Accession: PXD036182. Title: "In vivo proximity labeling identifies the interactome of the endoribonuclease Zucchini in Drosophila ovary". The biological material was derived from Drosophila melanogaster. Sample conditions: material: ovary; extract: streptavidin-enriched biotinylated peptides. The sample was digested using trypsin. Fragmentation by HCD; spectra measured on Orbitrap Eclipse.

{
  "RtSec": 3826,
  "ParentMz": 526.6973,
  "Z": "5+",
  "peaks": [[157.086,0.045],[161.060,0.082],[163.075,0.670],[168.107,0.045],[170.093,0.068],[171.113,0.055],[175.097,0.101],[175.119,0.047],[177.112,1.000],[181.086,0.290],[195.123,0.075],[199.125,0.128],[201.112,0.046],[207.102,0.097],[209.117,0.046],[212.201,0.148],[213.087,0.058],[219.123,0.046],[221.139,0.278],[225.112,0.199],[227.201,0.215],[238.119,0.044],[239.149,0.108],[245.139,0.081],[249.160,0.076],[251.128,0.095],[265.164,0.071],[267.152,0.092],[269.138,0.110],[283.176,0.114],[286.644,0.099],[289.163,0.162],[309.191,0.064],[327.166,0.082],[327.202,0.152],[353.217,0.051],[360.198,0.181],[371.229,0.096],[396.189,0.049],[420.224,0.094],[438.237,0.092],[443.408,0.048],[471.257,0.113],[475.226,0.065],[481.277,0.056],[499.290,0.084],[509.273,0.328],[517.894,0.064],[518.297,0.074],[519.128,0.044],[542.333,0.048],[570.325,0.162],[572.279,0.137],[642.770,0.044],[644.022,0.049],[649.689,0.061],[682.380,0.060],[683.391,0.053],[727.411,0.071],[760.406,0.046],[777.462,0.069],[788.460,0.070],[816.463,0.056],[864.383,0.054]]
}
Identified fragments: y(1) (175.12), y(5)++ (238.12), y(6)++ (286.64), y(3) (289.16), y(4) (360.20), b(5) (471.26), y(5) (475.23), a(6) (542.33), b(6) (570.33), y(6) (572.28), y(18)+++ (649.69), y(14)++ (760.41), y(8) (864.38)
Assignment: GKDAVVLAVEKIITSKLYEPDAGGR 0.90
PTMs: none
Theoretical neutral mass: 2628.4487 Da
Precursor mass error: +0.6 ppm
Source protein: Proteasome subunit alpha type-3 (Prosalpha7, Q9V5C6)
Position in protein: 42-66
Organism: Drosophila melanogaster
Order taken from the database: G1-V5, A8-K11, I12-L17, Y18-E19